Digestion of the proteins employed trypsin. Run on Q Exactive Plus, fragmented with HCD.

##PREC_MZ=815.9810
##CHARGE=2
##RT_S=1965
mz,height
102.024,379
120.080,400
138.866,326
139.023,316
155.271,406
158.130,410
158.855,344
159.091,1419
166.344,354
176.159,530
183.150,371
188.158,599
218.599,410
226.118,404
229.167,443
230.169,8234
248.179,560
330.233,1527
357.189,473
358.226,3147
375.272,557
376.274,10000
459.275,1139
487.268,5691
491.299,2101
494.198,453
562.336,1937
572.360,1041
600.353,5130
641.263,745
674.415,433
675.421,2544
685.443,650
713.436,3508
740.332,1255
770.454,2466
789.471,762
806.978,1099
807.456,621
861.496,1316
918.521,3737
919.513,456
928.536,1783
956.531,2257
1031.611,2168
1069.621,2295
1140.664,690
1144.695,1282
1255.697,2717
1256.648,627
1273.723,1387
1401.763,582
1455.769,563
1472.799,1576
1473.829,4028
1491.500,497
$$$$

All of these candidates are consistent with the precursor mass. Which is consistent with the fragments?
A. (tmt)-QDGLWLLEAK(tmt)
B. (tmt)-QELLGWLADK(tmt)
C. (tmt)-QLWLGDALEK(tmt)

B ((tmt)-QELLGWLADK(tmt)). Matching the b and y ions to the spectrum gives 4 for A, 18 for B and 5 for C.

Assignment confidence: 0.99
Matched peaks: 376.27 [y1]; 491.30 [y2]; 562.34 [y3]; 675.42 [y4]; 861.50 [y5]; 918.52 [y6]; 1031.61 [y7]; 1144.70 [y8]; 1273.72 [y9]; 358.23 [b1]; 487.27 [b2]; 600.35 [b3]; 713.44 [b4]; 770.45 [b5]; 956.53 [b6]; 1069.62 [b7]; 1140.66 [b8]; 1255.70 [b9]; 330.23 [a1]; 459.28 [a2]; 572.36 [a3]; 685.44 [a4]; 928.54 [a6]; 806.98 [parent-H2O(2+)]; 807.46 [parent-NH3(2+)]; 357.19 [internal LGW]; 159.09 [Imm-W]; 230.17 [whole tag]